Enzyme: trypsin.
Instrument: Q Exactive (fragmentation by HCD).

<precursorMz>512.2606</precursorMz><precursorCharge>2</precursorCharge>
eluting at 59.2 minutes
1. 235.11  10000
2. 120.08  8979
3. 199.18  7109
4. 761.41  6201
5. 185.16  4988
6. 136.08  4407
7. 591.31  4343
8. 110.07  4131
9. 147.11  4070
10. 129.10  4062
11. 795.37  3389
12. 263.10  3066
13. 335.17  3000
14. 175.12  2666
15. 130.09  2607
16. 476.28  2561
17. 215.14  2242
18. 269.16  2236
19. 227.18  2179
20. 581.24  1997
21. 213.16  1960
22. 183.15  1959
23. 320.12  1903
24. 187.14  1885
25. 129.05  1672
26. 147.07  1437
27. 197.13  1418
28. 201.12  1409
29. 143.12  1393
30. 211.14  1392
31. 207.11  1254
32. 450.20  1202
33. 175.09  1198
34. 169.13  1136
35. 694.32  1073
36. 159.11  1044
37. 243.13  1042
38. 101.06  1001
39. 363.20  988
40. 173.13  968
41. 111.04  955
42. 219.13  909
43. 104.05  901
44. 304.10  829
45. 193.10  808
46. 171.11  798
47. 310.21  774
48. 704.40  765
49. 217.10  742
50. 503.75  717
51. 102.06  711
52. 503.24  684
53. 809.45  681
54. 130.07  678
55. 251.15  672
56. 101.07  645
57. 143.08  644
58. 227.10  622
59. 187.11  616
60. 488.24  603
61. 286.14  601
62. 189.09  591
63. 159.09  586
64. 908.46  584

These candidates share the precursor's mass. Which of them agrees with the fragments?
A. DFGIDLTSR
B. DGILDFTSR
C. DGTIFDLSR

Choice A (DFGIDLTSR). The b and y ions that match come to 7 for A, 3 for B and 1 for C.

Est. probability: 99%
Fragment annotation:
F immonium 120.08
y1 175.12
a2 235.11
b2 263.10
GID internal 286.14
b3 320.12
y3 363.20
y4 476.28
parent-NH3²⁺ 503.75
y5 591.31
y7 761.41